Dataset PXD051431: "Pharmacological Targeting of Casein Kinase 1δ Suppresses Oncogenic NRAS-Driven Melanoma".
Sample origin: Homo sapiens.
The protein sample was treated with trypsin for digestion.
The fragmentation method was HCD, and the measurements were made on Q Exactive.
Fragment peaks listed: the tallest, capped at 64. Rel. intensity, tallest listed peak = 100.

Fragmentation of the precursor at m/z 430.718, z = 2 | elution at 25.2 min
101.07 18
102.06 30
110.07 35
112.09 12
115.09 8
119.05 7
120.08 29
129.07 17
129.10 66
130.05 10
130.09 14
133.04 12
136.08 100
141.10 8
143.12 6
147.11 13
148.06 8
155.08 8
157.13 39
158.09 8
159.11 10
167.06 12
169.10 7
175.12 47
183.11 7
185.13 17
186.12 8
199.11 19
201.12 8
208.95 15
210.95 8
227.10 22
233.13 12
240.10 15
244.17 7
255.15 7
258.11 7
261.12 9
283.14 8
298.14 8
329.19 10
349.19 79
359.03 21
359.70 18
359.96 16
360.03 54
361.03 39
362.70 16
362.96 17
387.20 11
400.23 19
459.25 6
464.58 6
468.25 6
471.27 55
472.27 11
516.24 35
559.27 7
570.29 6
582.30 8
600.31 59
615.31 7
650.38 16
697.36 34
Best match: YPEAAGPR 99%
Modifications: none
Theoretical neutral mass: 859.4188 Da
Bonds covered: 6 of 7
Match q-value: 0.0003
Measured neutral mass: 859.421 Da
Stretches of unproven order: G6-P7
Peak annotations: immonium E at 102.06; immonium R-NH3 at 112.09; immonium Y at 136.08; y1-NH3 at 158.09; y1 at 175.12; a2 at 233.13; y2-NH3 at 255.15; b2 at 261.12; internal PEA at 298.14; y3 at 329.19; y7^2 at 349.19; y4 at 400.23; y5 at 471.27; y6-H2O at 582.30; y6 at 600.31; y7 at 697.36